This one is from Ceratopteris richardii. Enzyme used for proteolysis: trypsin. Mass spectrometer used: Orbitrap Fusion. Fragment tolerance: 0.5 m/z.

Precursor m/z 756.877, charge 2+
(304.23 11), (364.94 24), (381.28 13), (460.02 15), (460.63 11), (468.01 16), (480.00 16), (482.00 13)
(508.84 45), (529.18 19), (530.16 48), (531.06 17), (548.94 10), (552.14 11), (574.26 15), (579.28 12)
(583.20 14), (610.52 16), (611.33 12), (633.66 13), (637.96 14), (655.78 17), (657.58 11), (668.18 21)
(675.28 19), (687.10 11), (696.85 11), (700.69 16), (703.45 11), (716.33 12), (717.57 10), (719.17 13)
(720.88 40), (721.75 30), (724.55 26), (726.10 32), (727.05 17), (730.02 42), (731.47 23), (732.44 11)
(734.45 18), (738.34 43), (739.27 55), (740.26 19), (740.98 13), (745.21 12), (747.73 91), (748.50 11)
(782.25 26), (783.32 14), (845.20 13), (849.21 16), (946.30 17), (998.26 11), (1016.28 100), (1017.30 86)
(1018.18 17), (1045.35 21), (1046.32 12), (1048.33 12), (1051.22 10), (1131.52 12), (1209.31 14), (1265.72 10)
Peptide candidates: {"[-17.0265]-QAVTNPHNTVYGTK": "confident"}
Modified residues: cyclisation to pyroglutamate on the N-terminus; Elemental formula: C66H101N19O22; Bonds covered: 5 of 13; Source protein: Uncharacterized protein (KP509_08G030000, A0A8T2UF86); Location: 120-133; Neutral mass: 1511.739 Da
Matched peaks: 468.01 y4; 668.18 y6; 782.25 y7; 1016.28 y9; 508.84 y9^2; 845.20 b8; 946.30 b9; 1045.35 b10; 480.00 b5-NH3; 747.73 precursor-H2O^2; 783.32 y7 iso1; 1046.32 b10 iso1